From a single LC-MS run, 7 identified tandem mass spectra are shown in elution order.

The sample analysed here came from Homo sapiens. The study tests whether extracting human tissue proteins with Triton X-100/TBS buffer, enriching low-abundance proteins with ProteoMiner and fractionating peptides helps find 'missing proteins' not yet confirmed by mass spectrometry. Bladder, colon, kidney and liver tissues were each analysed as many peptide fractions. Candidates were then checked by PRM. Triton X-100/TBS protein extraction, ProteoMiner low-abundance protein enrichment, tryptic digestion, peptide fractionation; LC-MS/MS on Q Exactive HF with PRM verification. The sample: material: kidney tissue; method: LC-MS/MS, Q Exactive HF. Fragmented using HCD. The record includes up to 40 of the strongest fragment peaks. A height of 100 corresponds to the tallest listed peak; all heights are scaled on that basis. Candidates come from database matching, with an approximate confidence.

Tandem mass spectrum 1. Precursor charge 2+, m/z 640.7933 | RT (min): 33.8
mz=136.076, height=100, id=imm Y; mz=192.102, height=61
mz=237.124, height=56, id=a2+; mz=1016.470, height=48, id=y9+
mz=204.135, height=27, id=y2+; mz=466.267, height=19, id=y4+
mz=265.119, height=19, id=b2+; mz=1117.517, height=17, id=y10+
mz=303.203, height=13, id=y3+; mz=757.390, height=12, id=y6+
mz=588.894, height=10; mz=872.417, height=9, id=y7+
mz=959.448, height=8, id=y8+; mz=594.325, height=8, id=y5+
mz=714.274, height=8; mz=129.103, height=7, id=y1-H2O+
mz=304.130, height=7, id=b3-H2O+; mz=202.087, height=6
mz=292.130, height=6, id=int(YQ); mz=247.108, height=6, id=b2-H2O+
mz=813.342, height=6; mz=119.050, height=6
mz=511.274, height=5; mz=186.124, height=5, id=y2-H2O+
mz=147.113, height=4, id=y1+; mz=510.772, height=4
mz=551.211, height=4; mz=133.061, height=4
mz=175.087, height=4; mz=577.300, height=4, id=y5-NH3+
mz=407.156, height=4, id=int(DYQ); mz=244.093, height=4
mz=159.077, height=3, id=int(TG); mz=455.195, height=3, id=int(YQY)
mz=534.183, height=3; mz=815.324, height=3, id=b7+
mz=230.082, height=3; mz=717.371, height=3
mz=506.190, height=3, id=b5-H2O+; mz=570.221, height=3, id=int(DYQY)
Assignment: YTGSDYQYVGK [99%]
Precursor error: -0.0 ppm
Intensity explained: 75%
Bond coverage: 10 of 10

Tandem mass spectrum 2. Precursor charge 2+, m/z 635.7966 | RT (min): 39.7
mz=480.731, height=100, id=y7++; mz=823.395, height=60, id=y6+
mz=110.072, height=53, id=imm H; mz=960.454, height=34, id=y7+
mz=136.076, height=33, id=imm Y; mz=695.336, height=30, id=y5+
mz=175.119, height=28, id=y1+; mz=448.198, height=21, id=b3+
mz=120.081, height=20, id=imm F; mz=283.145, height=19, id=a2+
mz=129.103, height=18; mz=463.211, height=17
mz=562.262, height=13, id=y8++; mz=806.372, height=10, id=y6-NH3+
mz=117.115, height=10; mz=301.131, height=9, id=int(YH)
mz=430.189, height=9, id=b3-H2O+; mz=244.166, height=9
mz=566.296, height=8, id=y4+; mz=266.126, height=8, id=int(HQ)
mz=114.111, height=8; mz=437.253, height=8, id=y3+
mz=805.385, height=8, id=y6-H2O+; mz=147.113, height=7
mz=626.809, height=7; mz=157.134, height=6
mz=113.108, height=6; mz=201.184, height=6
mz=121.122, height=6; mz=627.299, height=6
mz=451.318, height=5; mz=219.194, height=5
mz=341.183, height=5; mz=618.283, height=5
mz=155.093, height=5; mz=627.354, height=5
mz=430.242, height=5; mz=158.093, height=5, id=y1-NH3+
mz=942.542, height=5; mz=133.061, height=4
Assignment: FYHQEEYVR [99%]
Precursor error: +0.6 ppm
Intensity explained: 76%
Bond coverage: 7 of 8

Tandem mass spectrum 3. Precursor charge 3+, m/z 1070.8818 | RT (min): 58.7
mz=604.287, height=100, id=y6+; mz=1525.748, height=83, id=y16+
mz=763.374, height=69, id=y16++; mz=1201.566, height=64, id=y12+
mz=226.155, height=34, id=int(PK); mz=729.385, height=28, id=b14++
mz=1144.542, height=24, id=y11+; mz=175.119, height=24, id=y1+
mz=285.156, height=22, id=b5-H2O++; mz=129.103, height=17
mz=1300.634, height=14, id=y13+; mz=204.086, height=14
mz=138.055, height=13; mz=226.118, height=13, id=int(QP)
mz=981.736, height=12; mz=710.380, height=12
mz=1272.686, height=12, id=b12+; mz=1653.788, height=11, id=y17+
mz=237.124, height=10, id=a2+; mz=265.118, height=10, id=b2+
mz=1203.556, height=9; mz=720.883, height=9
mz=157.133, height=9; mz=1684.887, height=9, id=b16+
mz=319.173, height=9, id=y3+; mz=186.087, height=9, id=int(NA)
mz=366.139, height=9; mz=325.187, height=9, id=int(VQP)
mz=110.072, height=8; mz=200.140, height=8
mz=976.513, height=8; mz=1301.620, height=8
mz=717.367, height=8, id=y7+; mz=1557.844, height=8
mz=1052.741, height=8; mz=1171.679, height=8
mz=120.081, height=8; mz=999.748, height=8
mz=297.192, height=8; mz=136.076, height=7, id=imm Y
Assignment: YTPKPTVSTPTVNAVQPGAVGPSNELPGMSGR picked at isotope +1 [90%]
Intensity explained: 75%
Bond coverage: 12 of 31
Source protein: Synaptopodin-2 (SYNPO2, Q9UMS6)

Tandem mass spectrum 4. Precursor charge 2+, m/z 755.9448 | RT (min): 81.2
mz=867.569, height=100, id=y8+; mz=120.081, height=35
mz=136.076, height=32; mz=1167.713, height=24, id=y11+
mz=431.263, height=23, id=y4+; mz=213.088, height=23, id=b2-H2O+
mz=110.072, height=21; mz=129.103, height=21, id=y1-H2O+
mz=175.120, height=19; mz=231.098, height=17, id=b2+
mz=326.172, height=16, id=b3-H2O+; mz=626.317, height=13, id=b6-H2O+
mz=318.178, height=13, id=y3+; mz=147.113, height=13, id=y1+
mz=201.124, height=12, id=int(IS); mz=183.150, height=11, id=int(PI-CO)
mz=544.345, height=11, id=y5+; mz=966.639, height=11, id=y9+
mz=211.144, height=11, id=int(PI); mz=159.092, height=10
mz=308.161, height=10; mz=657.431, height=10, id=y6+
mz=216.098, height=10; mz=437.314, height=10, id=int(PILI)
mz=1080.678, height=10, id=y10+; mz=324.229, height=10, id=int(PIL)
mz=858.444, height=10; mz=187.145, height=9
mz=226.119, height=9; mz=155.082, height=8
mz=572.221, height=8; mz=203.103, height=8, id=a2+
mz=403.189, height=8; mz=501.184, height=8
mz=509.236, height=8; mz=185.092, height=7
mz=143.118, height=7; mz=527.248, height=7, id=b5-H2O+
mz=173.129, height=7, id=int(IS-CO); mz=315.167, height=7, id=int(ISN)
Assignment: ETISNVPILILGNK [99%]
Precursor error: -1.1 ppm
Intensity explained: 64%
Bond coverage: 10 of 13
Source protein: Small COPII coat GTPase SAR1A (SAR1A, Q9NR31)

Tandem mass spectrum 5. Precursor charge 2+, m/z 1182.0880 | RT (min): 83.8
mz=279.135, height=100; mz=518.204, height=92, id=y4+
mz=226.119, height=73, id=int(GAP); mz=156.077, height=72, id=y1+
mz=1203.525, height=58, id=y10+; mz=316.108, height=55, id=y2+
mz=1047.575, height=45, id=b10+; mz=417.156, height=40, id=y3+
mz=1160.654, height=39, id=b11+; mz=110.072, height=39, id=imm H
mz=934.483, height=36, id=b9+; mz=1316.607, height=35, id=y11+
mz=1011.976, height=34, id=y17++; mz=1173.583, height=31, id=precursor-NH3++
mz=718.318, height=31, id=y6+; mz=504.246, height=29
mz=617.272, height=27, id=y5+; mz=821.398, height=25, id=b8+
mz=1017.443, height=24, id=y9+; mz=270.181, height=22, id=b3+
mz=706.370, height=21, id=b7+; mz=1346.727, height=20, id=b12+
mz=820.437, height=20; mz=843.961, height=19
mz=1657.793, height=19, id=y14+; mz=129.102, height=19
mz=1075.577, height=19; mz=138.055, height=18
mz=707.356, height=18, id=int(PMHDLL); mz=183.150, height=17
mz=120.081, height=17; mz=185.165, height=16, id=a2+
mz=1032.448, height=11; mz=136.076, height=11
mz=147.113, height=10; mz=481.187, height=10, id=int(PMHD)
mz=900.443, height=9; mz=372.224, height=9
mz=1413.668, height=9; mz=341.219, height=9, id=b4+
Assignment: IVGAPMHDLLLWNNATVTTC(+57.02)H [99%]
Precursor error: +2.2 ppm
Intensity explained: 74%
Bond coverage: 14 of 20
Source protein: C-1-tetrahydrofolate synthase, cytoplasmic (MTHFD1, P11586)

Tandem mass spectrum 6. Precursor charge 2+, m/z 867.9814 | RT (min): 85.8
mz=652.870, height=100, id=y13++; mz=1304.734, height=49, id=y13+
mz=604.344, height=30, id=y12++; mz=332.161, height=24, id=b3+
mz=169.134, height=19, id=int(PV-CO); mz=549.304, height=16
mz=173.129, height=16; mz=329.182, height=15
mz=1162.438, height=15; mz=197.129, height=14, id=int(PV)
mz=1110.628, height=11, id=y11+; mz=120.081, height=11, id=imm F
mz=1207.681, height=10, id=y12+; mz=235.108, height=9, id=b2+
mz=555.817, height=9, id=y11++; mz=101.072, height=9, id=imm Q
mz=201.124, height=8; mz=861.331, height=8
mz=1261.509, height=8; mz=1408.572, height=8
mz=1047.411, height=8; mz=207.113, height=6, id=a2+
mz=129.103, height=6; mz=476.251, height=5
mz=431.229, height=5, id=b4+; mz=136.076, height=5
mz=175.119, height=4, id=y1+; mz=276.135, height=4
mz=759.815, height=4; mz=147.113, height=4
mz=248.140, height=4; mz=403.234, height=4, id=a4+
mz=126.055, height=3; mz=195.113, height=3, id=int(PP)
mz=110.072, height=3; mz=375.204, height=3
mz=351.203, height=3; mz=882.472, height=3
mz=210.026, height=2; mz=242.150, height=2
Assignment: SFPVPPPGAQGVAELLR [90%]
Precursor error: +1.0 ppm
Intensity explained: 67%
Bond coverage: 6 of 16
Source protein: Malonyl-CoA-acyl carrier protein transacylase, mitochondrial (MCAT, Q8IVS2)

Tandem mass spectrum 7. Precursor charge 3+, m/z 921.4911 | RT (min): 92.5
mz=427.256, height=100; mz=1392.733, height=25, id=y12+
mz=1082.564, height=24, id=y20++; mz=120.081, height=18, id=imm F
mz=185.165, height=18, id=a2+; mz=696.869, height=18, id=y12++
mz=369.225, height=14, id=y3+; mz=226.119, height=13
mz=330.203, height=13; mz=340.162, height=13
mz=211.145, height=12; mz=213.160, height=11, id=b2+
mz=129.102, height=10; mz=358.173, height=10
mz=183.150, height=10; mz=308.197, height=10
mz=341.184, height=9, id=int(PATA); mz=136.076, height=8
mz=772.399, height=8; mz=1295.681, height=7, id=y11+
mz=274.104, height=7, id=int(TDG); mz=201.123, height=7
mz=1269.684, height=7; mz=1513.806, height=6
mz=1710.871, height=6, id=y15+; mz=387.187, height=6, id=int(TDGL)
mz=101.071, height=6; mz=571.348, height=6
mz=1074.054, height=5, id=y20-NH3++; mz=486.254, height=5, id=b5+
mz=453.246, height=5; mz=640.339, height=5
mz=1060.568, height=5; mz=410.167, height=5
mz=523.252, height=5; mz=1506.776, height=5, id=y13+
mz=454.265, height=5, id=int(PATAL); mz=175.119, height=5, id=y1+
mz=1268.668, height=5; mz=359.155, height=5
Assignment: LVTDGLPATALGFNPPDLDIMNKPPR [90%]
Precursor error: +1.5 ppm
Intensity explained: 41%
Bond coverage: 9 of 25
Source protein: Sarcoplasmic/endoplasmic reticulum calcium ATPase 2 (ATP2A2, P16615)